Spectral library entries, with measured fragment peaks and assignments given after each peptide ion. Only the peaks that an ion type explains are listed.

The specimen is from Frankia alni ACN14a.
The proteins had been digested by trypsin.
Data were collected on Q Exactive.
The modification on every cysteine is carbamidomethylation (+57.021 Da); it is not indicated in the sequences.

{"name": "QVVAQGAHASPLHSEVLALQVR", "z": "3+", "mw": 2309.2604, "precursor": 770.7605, "peaks": [[175.119, 395, "y1"], [200.139, 769, "a2"], [228.134, 439, "b2"], [310.174, 254, "b3-NH3"], [327.203, 238, "b3"], [576.331, 369, "y10²⁺"], [586.369, 396, "y5"], [699.452, 435, "y6"], [764.757, 269, "prec-H2O³⁺"], [765.089, 747, "prec-NH3³⁺"], [798.526, 367, "y7"], [828.957, 424, "y15²⁺"], [892.990, 458, "y17²⁺"], [927.566, 349, "y8"], [948.514, 349, "y18-NH3²⁺"], [992.540, 553, "y19²⁺"], [1014.594, 999, "y9"], [1042.076, 561, "y20²⁺"], [1142.595, 283, "b12-NH3"], [1151.650, 222, "y10"], [1361.787, 409, "y12"]]}
Estimated probability: 0.99

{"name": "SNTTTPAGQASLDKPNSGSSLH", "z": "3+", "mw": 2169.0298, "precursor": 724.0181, "peaks": [[156.077, 622, "y1"], [169.098, 37, "int. PA"], [185.056, 71, "b2-NH3"], [202.082, 410, "b2"], [226.118, 95, "int. PAG"], [257.124, 94, "int. AGQ"], [285.118, 102, "b3-H2O"], [303.131, 158, "b3"], [354.175, 124, "int. PAGQ"], [386.166, 198, "b4-H2O"], [487.216, 157, "b5-H2O"], [712.349, 40, "y14-NH3²⁺"], [740.361, 127, "y15-H2O²⁺"], [749.371, 213, "y15²⁺"], [784.888, 91, "y16²⁺"], [798.372, 355, "y8"], [824.405, 41, "y17-H2O²⁺"], [824.906, 131, "y17-NH3²⁺"], [833.413, 999, "y17²⁺"], [883.936, 177, "y18²⁺"], [884.436, 210, "y18²⁺ M+1"], [926.471, 146, "y9"], [934.460, 113, "y19²⁺"], [984.989, 71, "y20²⁺"], [985.485, 111, "y20²⁺ M+1"], [1041.504, 109, "y10"], [1241.625, 134, "y12"], [1312.654, 92, "y13"]]}
Estimated probability: 0.99